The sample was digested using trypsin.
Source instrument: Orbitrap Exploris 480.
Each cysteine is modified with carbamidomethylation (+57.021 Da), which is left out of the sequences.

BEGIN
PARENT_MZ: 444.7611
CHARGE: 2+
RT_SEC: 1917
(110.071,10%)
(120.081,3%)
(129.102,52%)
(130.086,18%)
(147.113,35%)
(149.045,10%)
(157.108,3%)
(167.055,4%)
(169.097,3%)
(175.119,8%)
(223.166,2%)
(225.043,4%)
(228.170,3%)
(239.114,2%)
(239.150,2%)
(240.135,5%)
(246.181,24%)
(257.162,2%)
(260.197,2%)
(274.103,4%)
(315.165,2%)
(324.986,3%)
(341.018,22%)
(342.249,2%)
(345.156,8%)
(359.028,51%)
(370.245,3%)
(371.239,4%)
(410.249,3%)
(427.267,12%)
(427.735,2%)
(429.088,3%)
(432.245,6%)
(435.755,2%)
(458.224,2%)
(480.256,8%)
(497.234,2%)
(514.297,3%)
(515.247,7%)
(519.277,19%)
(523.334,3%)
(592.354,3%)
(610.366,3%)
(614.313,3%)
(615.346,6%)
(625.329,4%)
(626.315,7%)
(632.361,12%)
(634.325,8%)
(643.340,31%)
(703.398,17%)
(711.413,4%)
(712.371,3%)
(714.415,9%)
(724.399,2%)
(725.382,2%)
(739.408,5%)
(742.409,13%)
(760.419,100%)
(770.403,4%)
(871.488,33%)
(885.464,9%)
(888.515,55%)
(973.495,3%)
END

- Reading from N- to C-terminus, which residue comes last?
  The residue is lysine (K).

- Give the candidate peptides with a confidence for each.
    KGALSGEVK	confident

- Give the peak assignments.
  - y1, 147.113
- y2, 246.181
- y4, 432.245
- y5, 519.277
- y6, 632.361
- y7, 703.398
- y8, 760.419
- b3, 257.162
- b4, 370.245
- b6, 514.297
- b7, 643.340
- b8, 742.409
- y1-H2O, 129.102
- y1-NH3, 130.086
- y2-H2O, 228.170
- b2-NH3, 169.097
- b3-H2O, 239.150
- b3-NH3, 240.135
- b7-H2O, 625.329
- b7-NH3, 626.315
- b8-H2O, 724.399
- b8-NH3, 725.382
- a4, 342.249
- a7, 615.346
- a8, 714.415
- precursor-H2O²⁺, 435.755
- precursor, 888.515
- internal SGE, 274.103

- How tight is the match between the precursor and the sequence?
  The calculated m/z is 444.7611, so the error is 0.0 ppm.

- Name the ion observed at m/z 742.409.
  The m/z 742.409 peak is b8, meaning the first 8 residues (KGALSGEV), charge 1+.

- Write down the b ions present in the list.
  b3, b4, b6, b7 and b8.

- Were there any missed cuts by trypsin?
  1 left uncut: after K1.